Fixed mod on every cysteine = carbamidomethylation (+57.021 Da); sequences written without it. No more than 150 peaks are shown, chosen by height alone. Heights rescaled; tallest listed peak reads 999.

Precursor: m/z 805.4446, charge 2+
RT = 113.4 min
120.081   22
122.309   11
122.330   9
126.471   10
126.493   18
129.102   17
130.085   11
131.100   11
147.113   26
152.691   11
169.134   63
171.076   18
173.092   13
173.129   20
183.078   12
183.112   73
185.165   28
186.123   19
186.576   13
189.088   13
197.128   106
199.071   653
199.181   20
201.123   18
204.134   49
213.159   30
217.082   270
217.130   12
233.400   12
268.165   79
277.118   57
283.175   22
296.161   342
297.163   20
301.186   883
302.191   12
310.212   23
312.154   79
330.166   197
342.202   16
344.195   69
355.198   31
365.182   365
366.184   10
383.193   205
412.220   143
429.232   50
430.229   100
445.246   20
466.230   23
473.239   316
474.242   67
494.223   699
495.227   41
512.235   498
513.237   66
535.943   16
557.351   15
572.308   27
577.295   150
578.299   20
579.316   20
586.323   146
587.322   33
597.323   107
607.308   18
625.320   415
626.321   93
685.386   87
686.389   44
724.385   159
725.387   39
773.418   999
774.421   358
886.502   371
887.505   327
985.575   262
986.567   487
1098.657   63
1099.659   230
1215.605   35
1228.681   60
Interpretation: (pyro)-EALSEIVLPVFEPGK, 0.75
Interpreted peaks:
120.081 immonium F
129.102 y1-H2O
130.085 y1-NH3
147.113 y1
169.134 PV-CO internal
173.129 LS-CO internal
183.078 b2
183.112 LS-H2O internal
185.165 IV-CO internal
186.123 y2-H2O
189.088 SE-CO internal
197.128 PV internal
199.071 SE-H2O internal
201.123 LS internal
204.134 y2
213.159 IV internal
217.082 SE internal
268.165 a3
277.118 FE internal
283.175 y3-H2O
296.161 b3
297.163 b3 iso1
301.186 y3
302.191 y3 iso1
310.212 VLP internal
312.154 LSE-H2O internal
330.166 LSE internal
342.202 EIV internal
344.195 PVF internal
355.198 a4
365.182 b4-H2O
366.184 b4-H2O iso1
383.193 b4
412.220 y4-H2O
429.232 SEIV internal
430.229 y4
473.239 PVFE internal
474.242 PVFE internal iso1
494.223 b5-H2O
495.227 b5-H2O iso1
512.235 b5
513.237 b5 iso1
577.295 y5
578.299 y5 iso1
597.323 a6
607.308 b6-H2O
625.320 b6
626.321 b6 iso1
724.385 b7
725.387 b7 iso1
773.418 y7
774.421 y7 iso1
886.502 y8
887.505 y8 iso1
985.575 y9
1098.657 y10

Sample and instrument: The analysed material came from Sordaria macrospora. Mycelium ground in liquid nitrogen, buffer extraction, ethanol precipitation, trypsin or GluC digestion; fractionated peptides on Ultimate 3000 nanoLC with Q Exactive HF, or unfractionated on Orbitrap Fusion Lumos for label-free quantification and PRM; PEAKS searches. The sample: strain: R19027 (wild type); genotype: wild type; genome: PRJNA391581; material: mycelium; time: 7 days; medium: BMM liquid medium; method: trypsin digestion, pH 8. Digestion enzyme: trypsin.